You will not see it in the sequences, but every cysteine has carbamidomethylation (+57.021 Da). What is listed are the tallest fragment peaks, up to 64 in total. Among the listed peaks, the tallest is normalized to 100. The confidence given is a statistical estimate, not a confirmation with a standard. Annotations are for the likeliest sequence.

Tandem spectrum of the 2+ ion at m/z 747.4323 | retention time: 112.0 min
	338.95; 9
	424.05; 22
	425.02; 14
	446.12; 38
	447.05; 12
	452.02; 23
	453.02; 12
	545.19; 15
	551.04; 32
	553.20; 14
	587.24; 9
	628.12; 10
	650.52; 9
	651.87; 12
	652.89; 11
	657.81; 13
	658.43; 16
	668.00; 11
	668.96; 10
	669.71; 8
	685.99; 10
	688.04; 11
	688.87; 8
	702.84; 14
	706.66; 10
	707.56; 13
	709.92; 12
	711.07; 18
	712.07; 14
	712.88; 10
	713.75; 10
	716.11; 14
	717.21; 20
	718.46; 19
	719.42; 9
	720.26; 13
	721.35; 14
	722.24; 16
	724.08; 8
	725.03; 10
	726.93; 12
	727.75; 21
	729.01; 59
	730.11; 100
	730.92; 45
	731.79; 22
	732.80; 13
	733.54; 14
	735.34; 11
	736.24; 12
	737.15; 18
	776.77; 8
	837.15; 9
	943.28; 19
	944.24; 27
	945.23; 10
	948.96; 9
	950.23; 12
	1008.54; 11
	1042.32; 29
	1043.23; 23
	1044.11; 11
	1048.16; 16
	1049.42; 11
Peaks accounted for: y4 446.12, y5 +V 545.19, y9 943.28, y10 +V 1042.32, b4 338.95, b5 +I 452.02, b6 +V 551.04, b8 +DA 737.15, a5 424.05, y4 isotope 447.05, y10 isotope 1043.23
ID: (-17.03)-QGLGIVDAVLVALDK
Match probability: 99%
Mods: cyclisation to pyroglutamate on the N-terminus
Chemical formula: C68H116N16O21
Calculated monoisotopic mass: 1492.8501 Da
Precursor mass error: -0.0 ppm
Bond coverage: 6 of 14
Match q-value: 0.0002
Order not fixed by the main ion series: Q1-G4, D7-A8, V9-L10, A12-K15

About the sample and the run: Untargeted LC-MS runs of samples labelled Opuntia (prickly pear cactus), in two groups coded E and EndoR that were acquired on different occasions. Peptides were generated by digestion with trypsin. Fragmentation = CID. Fragment masses are of low resolution, good to about 0.5 m/z.